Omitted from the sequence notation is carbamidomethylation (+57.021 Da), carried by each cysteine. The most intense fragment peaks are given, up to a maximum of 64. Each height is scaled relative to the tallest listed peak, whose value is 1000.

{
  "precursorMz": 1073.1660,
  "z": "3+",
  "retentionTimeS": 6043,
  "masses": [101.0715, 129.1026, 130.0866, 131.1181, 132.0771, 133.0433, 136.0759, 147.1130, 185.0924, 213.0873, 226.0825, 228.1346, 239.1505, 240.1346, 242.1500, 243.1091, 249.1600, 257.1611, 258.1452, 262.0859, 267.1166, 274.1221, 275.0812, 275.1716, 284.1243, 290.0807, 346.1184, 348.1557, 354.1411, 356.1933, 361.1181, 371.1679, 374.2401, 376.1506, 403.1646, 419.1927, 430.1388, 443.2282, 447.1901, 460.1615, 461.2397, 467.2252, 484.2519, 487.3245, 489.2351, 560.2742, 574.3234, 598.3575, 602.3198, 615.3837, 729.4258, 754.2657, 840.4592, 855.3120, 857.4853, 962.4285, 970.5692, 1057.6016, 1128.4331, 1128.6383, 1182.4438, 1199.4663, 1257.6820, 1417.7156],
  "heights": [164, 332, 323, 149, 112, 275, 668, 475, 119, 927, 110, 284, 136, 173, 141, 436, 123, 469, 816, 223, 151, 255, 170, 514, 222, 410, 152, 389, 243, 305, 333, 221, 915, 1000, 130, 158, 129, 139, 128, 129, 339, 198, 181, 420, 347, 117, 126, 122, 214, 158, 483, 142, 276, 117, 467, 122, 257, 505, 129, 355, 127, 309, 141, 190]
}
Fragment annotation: 101.0715 immonium Q, 129.1026 y(1)-H2O, 130.0866 y(1)-NH3, 133.0433 immonium C(cam), 136.0759 immonium Y, 147.1130 y(1), 185.0924 internal PD-CO, 213.0873 internal PD, 228.1346 internal VQ, 242.1500 internal LQ, 243.1091 internal QN, 257.1611 y(2)-H2O, 258.1452 y(2)-NH3, 262.0859 internal TC, 267.1166 a(2), 274.1221 internal CI, 275.0812 internal NC, 275.1716 y(2), 284.1243 internal APD, 290.0807 internal CE, 346.1184 internal CGQ, 356.1933 internal LQN, 361.1181 internal CEA, 371.1679 internal QNQ, 374.2401 y(3), 376.1506 internal PDY, 403.1646 internal LCE, 443.2282 internal SLQN, 447.1901 internal APDY, 460.1615 internal NCGQ, 484.2519 internal LQNQ, 487.3245 y(4), 489.2351 internal PDYI, 598.3575 y(5)-NH3, 602.3198 internal PDYIL, 615.3837 y(5), 729.4258 y(6), 754.2657 b(6), 840.4592 y(7)-NH3, 855.3120 b(7), 857.4853 y(7), 970.5692 y(8), 1057.6016 y(9), 1128.4331 b(9), 1128.6383 y(10), 1182.4438 b(10)-NH3, 1199.4663 b(10), 1257.6820 y(11), 1417.7156 y(12)
Suggested sequence: YMNCGQTCIAPDYILCEASLQNQIVQK, probability 0.99
Mods: only the fixed ones
Molecular formula: C136H217N37O45S4
Calculated mass: 3216.4712 Da
Mass error: +1.5 ppm
Matched intensity: 86%
Bond coverage: 16 of 26
Observed mass: 3216.476 Da

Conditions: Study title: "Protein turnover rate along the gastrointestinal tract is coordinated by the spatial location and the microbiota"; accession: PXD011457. The biological material was derived from Mus musculus. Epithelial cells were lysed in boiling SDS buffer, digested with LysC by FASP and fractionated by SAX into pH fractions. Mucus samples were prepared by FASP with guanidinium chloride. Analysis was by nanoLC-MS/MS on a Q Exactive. Conditions of this sample: fraction: SAX fraction pH 3. Fragmentation mode: HCD.